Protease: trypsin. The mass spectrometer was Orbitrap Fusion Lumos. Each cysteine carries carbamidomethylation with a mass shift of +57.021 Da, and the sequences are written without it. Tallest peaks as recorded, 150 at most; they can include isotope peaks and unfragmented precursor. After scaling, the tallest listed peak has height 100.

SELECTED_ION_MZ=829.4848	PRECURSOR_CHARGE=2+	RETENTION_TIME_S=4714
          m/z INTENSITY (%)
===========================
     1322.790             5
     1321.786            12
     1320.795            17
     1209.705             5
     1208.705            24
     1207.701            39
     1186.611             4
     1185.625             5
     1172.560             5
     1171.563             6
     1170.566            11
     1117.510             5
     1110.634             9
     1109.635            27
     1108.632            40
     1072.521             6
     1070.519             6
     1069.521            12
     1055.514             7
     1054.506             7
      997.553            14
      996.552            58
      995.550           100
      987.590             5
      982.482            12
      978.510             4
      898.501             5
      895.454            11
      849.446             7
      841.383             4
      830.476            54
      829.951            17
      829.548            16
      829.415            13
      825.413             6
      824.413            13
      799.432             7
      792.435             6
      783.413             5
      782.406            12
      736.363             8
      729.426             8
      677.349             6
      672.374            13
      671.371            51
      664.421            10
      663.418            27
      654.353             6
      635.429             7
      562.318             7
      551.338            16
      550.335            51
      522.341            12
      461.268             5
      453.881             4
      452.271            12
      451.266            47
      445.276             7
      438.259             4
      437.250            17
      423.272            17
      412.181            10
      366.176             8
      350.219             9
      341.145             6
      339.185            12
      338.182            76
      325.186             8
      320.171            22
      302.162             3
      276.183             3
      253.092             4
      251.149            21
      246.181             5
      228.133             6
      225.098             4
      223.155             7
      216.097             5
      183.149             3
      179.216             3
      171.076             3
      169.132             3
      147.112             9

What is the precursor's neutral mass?
The calculation (m/z − 1.00728) × 2 returns 1656.955 Da.

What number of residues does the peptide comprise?
Its length is 15 residues.

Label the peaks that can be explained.
y1 = 147.112 | y4 = 445.276 | y6 = 671.371 | y7 = 799.432 | y8 = 898.501 | y9 = 995.550 | y10 = 1108.632 | y11 = 1207.701 | y12 = 1320.795 | y13++ = 729.426 | b3 = 338.182 | b4 = 451.266 | b5 = 550.335 | b6 = 663.418 | b9 = 987.590 | y7-NH3 = 782.406 | b3-H2O = 320.171 | a4 = 423.272 | a5 = 522.341 | HL-CO internal = 223.155 | SH internal = 225.098 | VQ internal = 228.133 | HL internal = 251.149 | PVQ internal = 325.186 | PEN internal = 341.145 | HLV internal = 350.219 | PENA internal = 412.181 | SHLV internal = 437.250 | b3 isotope = 339.185 | b4 isotope = 452.271 | b5 isotope = 551.338 | b6 isotope = 664.421 | y6 isotope = 672.374 | y7-NH3 isotope = 783.413 | y9 isotope = 996.552 | y9 2nd isotope = 997.553 | y10 isotope = 1109.635 | y10 2nd isotope = 1110.634 | y11 isotope = 1208.705 | y11 2nd isotope = 1209.705

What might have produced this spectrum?
1. ISHLVLPVQPENALK, near certain, 99%

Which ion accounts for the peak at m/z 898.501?
The m/z 898.501 peak is y8, meaning the last 8 residues (VQPENALK), charge 1+.

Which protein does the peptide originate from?
Torsin-1A-interacting protein 1 (TOR1AIP1, Q5JTV8), residues 564 to 578.

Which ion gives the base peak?
m/z 995.550, ion y9, the last 9 residues (PVQPENALK), charge 1+.